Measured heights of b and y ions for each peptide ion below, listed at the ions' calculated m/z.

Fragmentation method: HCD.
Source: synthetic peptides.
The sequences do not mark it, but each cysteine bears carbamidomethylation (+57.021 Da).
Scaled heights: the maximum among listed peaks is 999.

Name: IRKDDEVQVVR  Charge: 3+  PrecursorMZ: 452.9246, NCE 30
175.119 270 y(1)
251.161 30 y(4)++
257.161 70 b(4)++
270.192 40 b(2)
274.187 210 y(2)
300.695 40 y(5)++
314.674 270 b(5)++
373.256 490 y(3)
379.196 160 b(6)++
428.730 150 b(7)++
492.759 40 b(8)++
501.314 999 y(4)
513.314 60 b(4)
542.293 30 b(9)++
600.383 170 y(5)
622.341 30 y(10)++
628.341 140 b(5)
729.425 80 y(6)
757.384 330 b(6)
856.452 70 b(7)

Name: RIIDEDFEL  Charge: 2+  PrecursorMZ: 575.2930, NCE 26
132.102 490 y(1)
261.145 80 y(2)
371.690 60 b(6)++
383.277 100 b(3)
408.213 20 y(3)
445.224 30 b(7)++
498.303 90 b(4)
627.346 100 b(5)
742.373 909 b(6)
889.441 999 b(7)
1018.484 809 b(8)

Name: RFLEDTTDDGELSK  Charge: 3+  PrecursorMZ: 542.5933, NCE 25
147.113 80 y(1)
234.145 150 y(2)
273.655 20 b(4)++
304.177 40 b(2)
324.664 10 y(6)++
331.169 20 b(5)++
347.229 100 y(3)
381.693 80 b(6)++
382.177 40 y(7)++
417.261 240 b(3)
432.701 150 y(8)++
476.271 30 y(4)
483.225 40 y(9)++
533.293 340 y(5)
546.303 360 b(4)
648.320 519 y(6)
661.330 659 b(5)
762.378 430 b(6)
763.347 999 y(7)
863.426 70 b(7)
864.395 380 y(8)
965.442 40 y(9)
978.453 20 b(8)
1080.469 10 y(10)
1279.544 20 b(11)